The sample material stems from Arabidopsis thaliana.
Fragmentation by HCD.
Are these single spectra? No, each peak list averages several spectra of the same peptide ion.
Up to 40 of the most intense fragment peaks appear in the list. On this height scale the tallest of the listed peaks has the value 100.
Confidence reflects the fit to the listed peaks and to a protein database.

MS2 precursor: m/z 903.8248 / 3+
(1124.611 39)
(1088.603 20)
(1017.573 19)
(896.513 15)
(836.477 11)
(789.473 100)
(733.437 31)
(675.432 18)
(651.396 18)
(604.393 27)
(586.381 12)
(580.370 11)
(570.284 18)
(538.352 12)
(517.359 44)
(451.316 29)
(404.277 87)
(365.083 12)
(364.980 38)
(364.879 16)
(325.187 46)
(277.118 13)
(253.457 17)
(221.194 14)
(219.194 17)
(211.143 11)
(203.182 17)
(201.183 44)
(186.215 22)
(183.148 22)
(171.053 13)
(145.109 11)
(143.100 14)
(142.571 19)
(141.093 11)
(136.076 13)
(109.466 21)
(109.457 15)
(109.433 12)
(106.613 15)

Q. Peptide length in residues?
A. It contains 19 residues.

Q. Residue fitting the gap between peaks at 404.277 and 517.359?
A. The residue matching the gap of 113.082 is leucine or isoleucine (L/I), residue mass 113.084.

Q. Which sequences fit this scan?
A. (+304.21)-VLSANPMAPLNIEC(+57.02)LMAEK(+304.21), 99%

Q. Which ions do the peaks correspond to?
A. 451.32 y1, 651.40 y3, 404.28 b1, 517.36 b2, 604.39 b3, 675.43 b4, 789.47 b5, 1017.57 b7, 1088.60 b8, 586.38 b3-H2O, 183.15 PL-CO internal, 211.14 PL internal, 325.19 PLN internal

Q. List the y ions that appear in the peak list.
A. y1 and y3.

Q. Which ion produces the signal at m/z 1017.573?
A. The signal at m/z 1017.573 is annotated b7: the first 7 residues (VLSANPM), charge 1+.